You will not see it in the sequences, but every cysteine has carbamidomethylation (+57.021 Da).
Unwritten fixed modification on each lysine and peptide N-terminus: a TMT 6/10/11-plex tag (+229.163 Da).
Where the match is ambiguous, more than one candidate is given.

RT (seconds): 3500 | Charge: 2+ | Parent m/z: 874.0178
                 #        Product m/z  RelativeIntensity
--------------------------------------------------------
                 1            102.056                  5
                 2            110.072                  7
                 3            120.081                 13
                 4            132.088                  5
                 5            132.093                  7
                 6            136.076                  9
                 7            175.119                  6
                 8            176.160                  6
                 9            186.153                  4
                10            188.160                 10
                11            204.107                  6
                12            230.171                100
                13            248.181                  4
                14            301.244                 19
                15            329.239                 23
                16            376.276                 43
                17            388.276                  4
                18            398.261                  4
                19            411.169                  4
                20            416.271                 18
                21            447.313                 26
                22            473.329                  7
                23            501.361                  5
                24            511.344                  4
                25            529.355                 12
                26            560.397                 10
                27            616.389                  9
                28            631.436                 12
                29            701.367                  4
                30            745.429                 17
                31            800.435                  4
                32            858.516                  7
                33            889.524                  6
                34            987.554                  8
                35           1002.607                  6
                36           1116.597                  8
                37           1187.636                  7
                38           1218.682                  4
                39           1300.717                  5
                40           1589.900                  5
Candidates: {"VSLSEIEEALAK": "99%"}
Precursor mass error: +1.7 ppm
Explained intensity: 78%
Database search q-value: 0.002
Cleavage: one end was not made by the enzyme
Fragment matches: cleaved tag = 230.171, y1 = 376.276, y2 = 447.313, b1 = 329.239, a1 = 301.244, b2 = 416.271, b5 = 745.429, b3 = 529.355, y4 = 631.436, y3 = 560.397, b4 = 616.389, b8 = 1116.597, b7 = 987.554, b6 = 858.516, b9 = 1187.636, y6 = 889.524, y7 = 1002.607, imm. E = 102.056, a3 = 501.361, b10 = 1300.717, a2 = 388.276, y9 = 1218.682, b2-H2O = 398.261, b3-H2O = 511.344

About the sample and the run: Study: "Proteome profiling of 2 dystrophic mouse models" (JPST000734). organism=Mus musculus. Sample conditions: strain: C57BL/6 background; material: tibialis anterior muscle; health: mixed: healthy and Duchenne muscular dystrophy models; multiplexed genotypes: wild type, mdx, mdx52 (3 mice each); fraction: IEF fraction 37. The sample was digested using trypsin. The mass spectrometer used was Q Exactive, with HCD as the fragmentation method.